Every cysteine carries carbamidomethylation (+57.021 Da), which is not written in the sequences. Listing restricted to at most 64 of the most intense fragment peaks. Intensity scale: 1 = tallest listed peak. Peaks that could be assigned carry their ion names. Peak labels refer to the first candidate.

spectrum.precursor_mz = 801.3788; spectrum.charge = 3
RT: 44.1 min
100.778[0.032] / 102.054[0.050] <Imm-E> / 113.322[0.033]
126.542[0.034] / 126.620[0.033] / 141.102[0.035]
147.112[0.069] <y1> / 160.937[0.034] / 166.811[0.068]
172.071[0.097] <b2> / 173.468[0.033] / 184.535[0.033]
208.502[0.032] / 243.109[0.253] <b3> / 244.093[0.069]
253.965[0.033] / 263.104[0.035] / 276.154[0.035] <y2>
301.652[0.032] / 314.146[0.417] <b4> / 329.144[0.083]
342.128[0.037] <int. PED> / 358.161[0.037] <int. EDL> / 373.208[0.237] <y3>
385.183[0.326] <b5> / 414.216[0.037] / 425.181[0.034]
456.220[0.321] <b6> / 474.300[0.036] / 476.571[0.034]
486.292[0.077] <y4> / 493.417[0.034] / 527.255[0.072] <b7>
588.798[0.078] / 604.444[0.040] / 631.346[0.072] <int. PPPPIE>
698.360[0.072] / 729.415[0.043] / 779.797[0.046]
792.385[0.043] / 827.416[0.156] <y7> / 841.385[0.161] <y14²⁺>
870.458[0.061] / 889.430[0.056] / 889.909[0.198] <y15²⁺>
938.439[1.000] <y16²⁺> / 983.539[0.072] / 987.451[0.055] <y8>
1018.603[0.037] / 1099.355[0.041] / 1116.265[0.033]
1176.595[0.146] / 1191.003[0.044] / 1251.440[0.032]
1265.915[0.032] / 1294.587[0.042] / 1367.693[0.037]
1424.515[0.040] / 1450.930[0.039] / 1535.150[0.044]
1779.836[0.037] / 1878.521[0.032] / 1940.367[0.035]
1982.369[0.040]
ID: [Carbamyl]-GAAAAAAPPPPIEEECPEDLPEK, confident, 99%
Mods: carbamylation on the N-terminus
Calculated mass: 2401.1108 Da
Matched intensity: 65%
Source protein: Retrotransposon-derived protein PEG10 (PEG10, Q86TG7)
Residues the ladder does not order: G1-A2, P10-E15, P17-D19

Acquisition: Sample species: Homo sapiens. Conditions of this sample: clinical group: histologically normal; time: adult; material: adrenal gland; extract: basic reversed-phase peptide fractionation; method: basic reversed-phase fractionation, LTQ Orbitrap Velos; fraction: 25. enzyme=trypsin. Acquired with HCD fragmentation.